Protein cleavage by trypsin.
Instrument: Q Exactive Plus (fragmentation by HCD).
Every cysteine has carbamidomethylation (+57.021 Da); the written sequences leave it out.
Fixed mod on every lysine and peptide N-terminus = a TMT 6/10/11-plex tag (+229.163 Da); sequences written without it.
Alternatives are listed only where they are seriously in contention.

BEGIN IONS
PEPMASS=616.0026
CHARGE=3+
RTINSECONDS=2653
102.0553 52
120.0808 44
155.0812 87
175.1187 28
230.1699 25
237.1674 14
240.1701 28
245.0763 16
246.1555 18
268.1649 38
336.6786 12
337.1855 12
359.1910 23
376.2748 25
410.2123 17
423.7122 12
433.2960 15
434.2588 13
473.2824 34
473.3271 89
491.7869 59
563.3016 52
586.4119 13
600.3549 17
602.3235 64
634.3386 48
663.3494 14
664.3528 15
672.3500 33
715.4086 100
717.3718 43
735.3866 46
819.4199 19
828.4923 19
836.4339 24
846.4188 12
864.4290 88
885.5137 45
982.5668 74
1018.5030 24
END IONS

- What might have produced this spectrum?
  FGEATEPGILEQVAR (0.99)

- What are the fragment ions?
  y1 = 175.12, y2 = 246.16, y4 = 473.28, y5 = 602.32, y6 = 715.41, y7 = 828.49, y8 = 885.51, y9 = 982.57, y9++ = 491.79, b2 = 434.26, b3 = 563.30, b4 = 634.34, b5 = 735.39, b6 = 864.43, b8 = 1018.50, b5-H2O = 717.37, b6-H2O = 846.42, a6 = 836.43, PG internal = 155.08, PGI internal = 268.16, imm(E) = 102.06, imm(F) = 120.08, cleaved tag = 230.17

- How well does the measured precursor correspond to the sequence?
  Theory gives m/z 616.0018; the error is then +1.3 ppm.

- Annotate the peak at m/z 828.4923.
  You are looking at y7 at m/z 828.4923, which corresponds to the last 7 residues (ILEQVAR), charge 1+.

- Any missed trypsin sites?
  No site was missed.

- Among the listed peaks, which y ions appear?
  y1, y2, y4, y5, y6, y7, y8 and y9.